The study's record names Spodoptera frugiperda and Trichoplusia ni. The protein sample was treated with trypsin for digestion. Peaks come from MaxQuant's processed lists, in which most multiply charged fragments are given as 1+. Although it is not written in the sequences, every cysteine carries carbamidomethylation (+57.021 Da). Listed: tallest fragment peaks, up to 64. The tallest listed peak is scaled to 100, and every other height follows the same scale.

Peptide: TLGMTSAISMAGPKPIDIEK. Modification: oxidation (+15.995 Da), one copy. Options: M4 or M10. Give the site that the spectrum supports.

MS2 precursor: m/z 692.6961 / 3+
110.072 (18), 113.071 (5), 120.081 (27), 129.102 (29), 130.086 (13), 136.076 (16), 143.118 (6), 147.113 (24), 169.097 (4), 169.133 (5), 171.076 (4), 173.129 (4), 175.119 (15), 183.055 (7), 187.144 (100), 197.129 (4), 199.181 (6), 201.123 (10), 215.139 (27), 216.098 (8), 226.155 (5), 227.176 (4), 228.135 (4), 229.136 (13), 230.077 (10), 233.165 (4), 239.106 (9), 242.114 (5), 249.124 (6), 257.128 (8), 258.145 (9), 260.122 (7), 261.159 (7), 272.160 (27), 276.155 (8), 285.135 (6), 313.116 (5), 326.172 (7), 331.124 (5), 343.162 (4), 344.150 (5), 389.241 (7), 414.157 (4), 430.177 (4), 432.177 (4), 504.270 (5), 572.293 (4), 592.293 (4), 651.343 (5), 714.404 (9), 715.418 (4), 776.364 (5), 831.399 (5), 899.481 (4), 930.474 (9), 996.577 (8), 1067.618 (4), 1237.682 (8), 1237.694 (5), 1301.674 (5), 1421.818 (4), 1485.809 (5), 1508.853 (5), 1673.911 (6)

So it is M10: TLGMTSAISM(+15.99)AGPKPIDIEK. When tested against y12++ at 651.343, y14 at 1485.809 and y16 at 1673.911, the placement at M10 holds and the placement at M4 does not.

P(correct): 0.99
Peak annotations: y1-H2O at 129.102; y1-NH3 at 130.086; y1 at 147.113; int IS-CO at 173.129; a2 at 187.144; b2-H2O at 197.129; int IS at 201.123; b2 at 215.139; int PK at 226.155; y2-H2O at 258.145; b3 at 272.160; y2 at 276.155; int PID at 326.172; y3 at 389.241; y4 at 504.270; y12++ at 651.343; y6 at 714.404; y9 at 996.577; y10 at 1067.618; y12-CH4SO at 1237.682; y12 at 1301.674; y14 at 1485.809; y16 at 1673.911